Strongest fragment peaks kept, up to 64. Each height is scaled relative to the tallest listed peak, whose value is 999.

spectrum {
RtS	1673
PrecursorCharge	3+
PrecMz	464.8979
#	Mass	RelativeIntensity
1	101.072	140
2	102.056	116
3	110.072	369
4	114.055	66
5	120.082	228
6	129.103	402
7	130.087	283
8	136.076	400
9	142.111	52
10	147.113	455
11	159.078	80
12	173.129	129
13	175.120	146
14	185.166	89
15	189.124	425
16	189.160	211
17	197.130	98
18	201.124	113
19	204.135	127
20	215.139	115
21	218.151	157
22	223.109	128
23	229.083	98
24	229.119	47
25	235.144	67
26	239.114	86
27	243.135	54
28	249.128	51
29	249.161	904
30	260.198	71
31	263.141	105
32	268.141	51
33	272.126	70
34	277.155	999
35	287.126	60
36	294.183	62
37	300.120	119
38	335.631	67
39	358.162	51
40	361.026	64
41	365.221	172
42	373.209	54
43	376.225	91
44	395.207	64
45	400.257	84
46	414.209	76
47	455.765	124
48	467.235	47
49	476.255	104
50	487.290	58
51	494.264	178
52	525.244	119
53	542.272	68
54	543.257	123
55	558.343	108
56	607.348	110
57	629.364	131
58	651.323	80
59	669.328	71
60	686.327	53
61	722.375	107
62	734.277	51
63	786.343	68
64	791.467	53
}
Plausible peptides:
1) EREQQDLEFAK: 0.99
PTMs: none
Error: +2.7 ppm
Explained intensity: 33%
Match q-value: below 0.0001
Protein match: 26S proteasome non-ATPase regulatory subunit 3 (PSMD3, O43242)
Residues: 513-523
Residues whose order the peaks leave open: E1-Q4
Fragment ions:
y1 147.113
y2 218.151
y3 365.221
y4 494.264
y5 607.348
y6 722.375
b4 543.257
b6 786.343
y1-H2O 129.103
y1-NH3 130.087
y2-NH3 201.124
y4-H2O 476.255
b2-H2O 268.141
b4-H2O 525.244
a1 102.056
internal DLE 358.162
internal REQ 414.209
internal REQQ 542.272
immonium Q 101.072
immonium F 120.082

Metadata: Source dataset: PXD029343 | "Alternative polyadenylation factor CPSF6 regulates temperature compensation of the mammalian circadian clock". Sampled organism(s): Homo sapiens. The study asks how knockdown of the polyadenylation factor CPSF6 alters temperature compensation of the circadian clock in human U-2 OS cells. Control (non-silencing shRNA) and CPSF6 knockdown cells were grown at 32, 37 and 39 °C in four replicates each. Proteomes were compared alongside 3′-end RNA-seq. Sample details: strain: U-2 OS; material: cells. Digestion was done with trypsin. Fragment spectra were generated by HCD and measured on Q Exactive HF.